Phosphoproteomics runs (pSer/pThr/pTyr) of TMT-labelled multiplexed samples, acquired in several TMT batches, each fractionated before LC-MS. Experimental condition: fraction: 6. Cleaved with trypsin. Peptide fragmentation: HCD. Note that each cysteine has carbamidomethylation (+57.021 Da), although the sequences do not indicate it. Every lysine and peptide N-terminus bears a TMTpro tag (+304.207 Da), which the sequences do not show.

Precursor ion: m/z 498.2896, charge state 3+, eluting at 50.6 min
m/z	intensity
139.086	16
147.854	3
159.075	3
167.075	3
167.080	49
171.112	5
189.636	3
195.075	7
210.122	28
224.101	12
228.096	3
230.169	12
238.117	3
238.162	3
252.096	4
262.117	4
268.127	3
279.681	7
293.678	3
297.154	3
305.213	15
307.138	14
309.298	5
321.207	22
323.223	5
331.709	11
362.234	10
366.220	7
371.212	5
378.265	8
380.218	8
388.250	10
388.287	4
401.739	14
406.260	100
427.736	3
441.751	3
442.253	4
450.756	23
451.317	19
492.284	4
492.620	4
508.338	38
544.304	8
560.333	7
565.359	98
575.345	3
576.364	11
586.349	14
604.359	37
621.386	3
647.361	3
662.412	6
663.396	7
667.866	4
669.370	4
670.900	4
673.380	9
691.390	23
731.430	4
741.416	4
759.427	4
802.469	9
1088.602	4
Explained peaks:
- 406.260: b1
- 565.359: y3
- 167.080: int S[Dehydrated]P
- 508.338: y2
- 604.359: b3
- 691.390: b4
- 451.317: y1
- 139.086: int S[Dehydrated]P-CO
- 305.213: cleaved tag
- 401.739: y6++
- 586.349: b3-H2O
- 224.101: int S[Dehydrated]PG
- 576.364: a3
- 331.709: y4++
- 673.380: b4-H2O
- 802.469: y6
- 544.304: y9++
- 378.265: a1
- 366.220: y5++
- 663.396: a4
- 662.412: y4
- 731.430: y5
- 492.620: parent-H2O+++ 13C
- 492.284: parent-H2O+++
- 238.117: int AS[Dehydrated]P
- 228.096: int SAS[Dehydrated]
- 159.075: int SA
Shortlist:
1) TPTSAS[Dehydrated]PGGK, probability 90%
Formula: C53[13C]14H111N13[15N]4O20
Calculated mass: 1491.8542 Da
Mass error: -4.9 ppm
Explained intensity: 69%
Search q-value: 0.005
Residues whose order the peaks leave open: P2-T3